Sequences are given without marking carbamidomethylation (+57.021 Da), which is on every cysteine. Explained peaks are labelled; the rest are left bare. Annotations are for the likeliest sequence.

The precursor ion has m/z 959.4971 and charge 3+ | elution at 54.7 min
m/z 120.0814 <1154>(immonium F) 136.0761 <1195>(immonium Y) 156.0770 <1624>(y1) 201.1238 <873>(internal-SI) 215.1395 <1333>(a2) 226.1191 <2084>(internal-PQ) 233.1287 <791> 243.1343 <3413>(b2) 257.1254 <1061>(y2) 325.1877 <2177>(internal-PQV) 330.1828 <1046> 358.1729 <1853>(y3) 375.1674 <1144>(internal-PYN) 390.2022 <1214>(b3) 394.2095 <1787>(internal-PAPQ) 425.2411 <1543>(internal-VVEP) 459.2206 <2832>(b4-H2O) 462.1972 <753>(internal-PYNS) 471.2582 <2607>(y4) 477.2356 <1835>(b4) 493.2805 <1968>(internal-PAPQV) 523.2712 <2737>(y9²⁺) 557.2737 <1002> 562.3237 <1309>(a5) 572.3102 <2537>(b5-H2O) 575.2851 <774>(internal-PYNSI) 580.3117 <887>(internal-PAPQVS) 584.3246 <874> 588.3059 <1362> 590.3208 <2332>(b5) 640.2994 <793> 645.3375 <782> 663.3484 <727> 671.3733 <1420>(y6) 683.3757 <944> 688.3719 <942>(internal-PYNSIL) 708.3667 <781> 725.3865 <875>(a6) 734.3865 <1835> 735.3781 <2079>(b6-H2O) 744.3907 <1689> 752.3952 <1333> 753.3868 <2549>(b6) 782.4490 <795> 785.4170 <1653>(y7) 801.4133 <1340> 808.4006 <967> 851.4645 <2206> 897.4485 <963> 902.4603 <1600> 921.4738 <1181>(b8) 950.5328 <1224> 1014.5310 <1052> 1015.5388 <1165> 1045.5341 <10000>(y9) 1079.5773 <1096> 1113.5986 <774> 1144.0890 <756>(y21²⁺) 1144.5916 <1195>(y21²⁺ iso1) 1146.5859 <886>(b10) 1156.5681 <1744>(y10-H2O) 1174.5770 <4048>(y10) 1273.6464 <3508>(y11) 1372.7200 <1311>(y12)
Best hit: LEFSIYPAPQVSTAVVEPYNSILTTH, 99%
Mods: none | Chemical formula: C133H202N30O41 | Calculated mass: 2875.4644 Da | Cleavages seen: 17 of 25 | Neutral mass: 2875.469 Da | Residues the ladder does not order: L1-E2, P7-A8, P9-Q10, V11-A14, P18-Y19, S21-I22

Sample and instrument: Source organism: Homo sapiens. Ion dissociation was performed by HCD.